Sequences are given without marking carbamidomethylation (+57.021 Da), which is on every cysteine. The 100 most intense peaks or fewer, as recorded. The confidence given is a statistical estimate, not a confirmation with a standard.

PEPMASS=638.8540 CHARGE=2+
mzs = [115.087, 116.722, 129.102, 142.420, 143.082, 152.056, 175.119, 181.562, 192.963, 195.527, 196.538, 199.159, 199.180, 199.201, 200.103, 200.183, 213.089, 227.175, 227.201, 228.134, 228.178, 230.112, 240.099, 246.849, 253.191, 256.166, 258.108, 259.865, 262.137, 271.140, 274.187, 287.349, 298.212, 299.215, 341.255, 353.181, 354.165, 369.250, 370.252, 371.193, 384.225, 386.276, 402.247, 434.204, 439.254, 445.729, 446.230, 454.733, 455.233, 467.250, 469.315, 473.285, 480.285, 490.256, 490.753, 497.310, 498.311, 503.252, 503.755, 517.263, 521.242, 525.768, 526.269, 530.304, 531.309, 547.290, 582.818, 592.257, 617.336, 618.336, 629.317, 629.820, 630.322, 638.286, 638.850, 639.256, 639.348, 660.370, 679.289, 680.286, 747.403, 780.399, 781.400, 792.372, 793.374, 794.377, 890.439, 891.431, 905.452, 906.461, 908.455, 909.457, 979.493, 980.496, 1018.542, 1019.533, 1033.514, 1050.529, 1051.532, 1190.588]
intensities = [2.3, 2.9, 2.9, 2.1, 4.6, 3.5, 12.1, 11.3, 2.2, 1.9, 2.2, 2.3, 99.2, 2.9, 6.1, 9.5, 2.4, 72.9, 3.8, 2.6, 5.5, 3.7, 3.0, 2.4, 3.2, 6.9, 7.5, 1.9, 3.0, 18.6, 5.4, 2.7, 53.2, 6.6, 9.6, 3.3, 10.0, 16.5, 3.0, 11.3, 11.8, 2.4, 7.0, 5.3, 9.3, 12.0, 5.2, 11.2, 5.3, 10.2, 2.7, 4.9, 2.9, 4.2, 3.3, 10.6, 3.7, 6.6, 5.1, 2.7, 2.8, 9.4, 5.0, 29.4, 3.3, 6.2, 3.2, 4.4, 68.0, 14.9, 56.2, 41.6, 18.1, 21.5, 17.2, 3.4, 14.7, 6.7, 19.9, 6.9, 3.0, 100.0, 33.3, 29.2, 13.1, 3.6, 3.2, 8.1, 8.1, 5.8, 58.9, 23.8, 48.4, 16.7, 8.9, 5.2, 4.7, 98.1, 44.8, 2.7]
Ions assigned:
175.119,y1 +R
274.187,y2 +V
402.247,y3 +Q
473.285,y4 +A
530.304,y5 +G
617.336,y6 +S
780.399,y7 +Y
908.455,y8 +Q
454.733,y8(2+)
979.493,y9 +A
490.256,y9(2+)
1050.529,y10 +A
525.768,y10(2+)
227.175,b2 +LI
298.212,b3 +A
369.250,b4 +A
497.310,b5 +Q
660.370,b6 +Y
747.403,b7 +S
890.439,y8-H2O
891.431,y8-NH3
445.729,y8-H2O(2+)
1033.514,y10-NH3
517.263,y10-NH3(2+)
480.285,b5-NH3
199.180,a2
341.255,a4
469.315,a5
638.850,p(2+)
115.087,int. AA-CO
143.082,int. AA
200.103,int. AQ
228.134,int. QV
256.166,int. IAA
271.140,int. AAQ
384.225,int. IAAQ
434.204,int. AAQY
200.183,a2 iso1
228.178,b2 iso1
299.215,b3 iso1
370.252,b4 iso1
446.230,y8-H2O(2+) iso1
455.233,y8(2+) iso1
498.311,b5 iso1
526.269,y10(2+) iso1
531.309,y5 iso1
618.336,y6 iso1
639.348,p(2+) iso1
781.400,y7 iso1
909.457,y8 iso1
980.496,y9 iso1
1051.532,y10 iso1
Proposed sequence: LIAAQYSGAQVR - 99%
PTMs: none
Formula: C56H93N17O17
Error: -0.1 ppm
Share of listed intensity explained: 73%
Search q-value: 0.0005
From protein: Elongation factor 1-gamma (Eef1g, Q9D8N0)
Position in protein: 19-30
Order taken from the database: none

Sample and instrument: Organism of origin: Mus musculus. The sample: strain: immortalized bone-marrow-derived macrophages (iBMDM); material: cells; genotype: AOAH knockout; treatment: Pam3CSK4 priming then transfected Kdo2-lipid A (double stimulation); time: 6 h priming then 24 h transfection. Enzyme used for proteolysis: trypsin. Instrument: LTQ Orbitrap Elite; fragmentation: HCD.